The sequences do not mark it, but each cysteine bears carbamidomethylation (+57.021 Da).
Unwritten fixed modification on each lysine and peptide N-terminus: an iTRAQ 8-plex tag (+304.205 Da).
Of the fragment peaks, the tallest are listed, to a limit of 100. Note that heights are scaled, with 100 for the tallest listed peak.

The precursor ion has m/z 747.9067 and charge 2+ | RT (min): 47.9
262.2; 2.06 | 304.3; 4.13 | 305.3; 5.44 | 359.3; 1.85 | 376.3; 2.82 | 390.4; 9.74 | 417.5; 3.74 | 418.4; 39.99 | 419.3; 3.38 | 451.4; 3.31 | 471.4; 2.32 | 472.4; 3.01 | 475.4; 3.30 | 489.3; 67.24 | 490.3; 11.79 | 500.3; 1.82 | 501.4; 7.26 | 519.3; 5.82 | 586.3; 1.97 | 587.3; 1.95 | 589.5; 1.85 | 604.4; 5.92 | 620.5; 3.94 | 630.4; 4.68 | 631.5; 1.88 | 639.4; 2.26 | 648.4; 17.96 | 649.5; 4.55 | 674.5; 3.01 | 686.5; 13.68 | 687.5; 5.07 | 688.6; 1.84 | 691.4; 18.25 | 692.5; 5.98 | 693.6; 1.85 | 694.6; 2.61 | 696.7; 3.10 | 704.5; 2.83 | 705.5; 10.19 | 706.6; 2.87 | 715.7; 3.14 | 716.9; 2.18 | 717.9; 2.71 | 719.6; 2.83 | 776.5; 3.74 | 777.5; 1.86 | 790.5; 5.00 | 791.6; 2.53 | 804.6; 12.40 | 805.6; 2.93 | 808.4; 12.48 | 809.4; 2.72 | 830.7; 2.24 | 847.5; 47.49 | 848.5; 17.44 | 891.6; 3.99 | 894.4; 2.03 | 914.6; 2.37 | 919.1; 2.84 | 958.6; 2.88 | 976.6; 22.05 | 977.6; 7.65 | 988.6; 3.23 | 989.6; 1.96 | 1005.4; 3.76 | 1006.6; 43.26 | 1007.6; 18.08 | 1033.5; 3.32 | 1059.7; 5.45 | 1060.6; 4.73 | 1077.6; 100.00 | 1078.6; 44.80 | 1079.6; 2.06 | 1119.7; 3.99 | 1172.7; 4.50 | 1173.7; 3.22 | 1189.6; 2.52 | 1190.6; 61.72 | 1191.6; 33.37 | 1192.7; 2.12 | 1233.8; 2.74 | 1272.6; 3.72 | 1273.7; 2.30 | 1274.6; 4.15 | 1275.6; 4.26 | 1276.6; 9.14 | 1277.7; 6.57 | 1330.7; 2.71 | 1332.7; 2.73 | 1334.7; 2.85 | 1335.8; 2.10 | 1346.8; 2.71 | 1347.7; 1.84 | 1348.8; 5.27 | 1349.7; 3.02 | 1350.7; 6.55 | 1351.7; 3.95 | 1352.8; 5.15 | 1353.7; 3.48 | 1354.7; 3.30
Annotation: y2 (262.2), y3 (376.3), a1 (390.4), b1 (418.4), b1 isotope (419.3), y4-H2O (471.4), y4-NH3 (472.4), y4 (489.3), y4 isotope (490.3), b2-H2O (501.4), y5 (604.4), a3 (620.5), b3-H2O (630.4), b3 (648.4), b3 isotope (649.5), y6 (691.4), y6 isotope (692.5), b4 (705.5), b4 isotope (706.6), a5 (776.5), y7 (790.5), y7 isotope (791.6), b5 (804.6), b5 isotope (805.6), y8 (847.5), y8 isotope (848.5), b6 (891.6), y9-H2O (958.6), y9 (976.6), y9 isotope (977.6), b7-H2O (988.6), b7-H2O isotope (989.6), b7 (1006.6), b7 isotope (1007.6), y10-H2O (1059.7), y10 (1077.6), y10 isotope (1078.6), b8 (1119.7), b9 (1233.8)
Peptide call: ITEGVSDINSR (high)
Modified residues: only the fixed ones | Precursor mass error: -0.3 ppm | Explained intensity: 65% | Observed mass: 1493.799 Da | Stretches of unproven order: S10-R11

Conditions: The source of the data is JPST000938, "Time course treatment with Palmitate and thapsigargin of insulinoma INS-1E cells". The sample derives from Rattus rattus. Conditions of this sample: material: INS-1E insulinoma cells; strain: INS-1E. Proteolytic enzyme: trypsin. Instrument = LTQ Orbitrap Velos; fragmentation = CID. MS2 resolution: low (0.5 m/z tolerance).